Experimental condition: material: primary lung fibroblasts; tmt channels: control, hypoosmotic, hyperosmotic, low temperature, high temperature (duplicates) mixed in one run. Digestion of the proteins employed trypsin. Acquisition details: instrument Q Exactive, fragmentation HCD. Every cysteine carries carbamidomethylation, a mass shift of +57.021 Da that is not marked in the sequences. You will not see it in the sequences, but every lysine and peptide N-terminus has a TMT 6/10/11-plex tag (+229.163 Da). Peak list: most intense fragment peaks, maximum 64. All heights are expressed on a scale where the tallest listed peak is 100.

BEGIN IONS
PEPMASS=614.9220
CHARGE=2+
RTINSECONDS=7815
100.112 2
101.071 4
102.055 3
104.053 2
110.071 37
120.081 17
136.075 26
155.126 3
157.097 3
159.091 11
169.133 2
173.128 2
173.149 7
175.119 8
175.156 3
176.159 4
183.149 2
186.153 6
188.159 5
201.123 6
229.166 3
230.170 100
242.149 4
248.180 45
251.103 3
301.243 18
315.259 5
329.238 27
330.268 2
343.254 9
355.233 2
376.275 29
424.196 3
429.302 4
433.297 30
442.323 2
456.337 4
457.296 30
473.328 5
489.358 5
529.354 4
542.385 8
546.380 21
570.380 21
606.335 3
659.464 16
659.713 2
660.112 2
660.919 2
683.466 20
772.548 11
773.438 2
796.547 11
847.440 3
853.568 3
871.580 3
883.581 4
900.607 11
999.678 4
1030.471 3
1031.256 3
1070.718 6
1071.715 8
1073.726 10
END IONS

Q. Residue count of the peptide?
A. 7 residues long.

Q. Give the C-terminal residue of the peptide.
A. Lysine (K)

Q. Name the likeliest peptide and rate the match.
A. VQLLLGK [0.99]

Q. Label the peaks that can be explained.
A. immonium Q at 101.071; tag ion at 230.170; a1 at 301.243; b1 at 329.238; QLL internal at 355.233; y1 at 376.275; a2 at 429.302; y2 at 433.297; b2 at 457.296; y3-NH3 at 529.354; a3 at 542.385; y3 at 546.380; b3 at 570.380; y4 at 659.464; b4 at 683.466; y5 at 772.548; b5 at 796.547; b6 at 853.568; y6-NH3 at 883.581; y6 at 900.607

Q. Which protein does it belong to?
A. DNA-directed RNA polymerase III subunit RPC4 (Polr3d, Q91WD1), residues 337 to 343.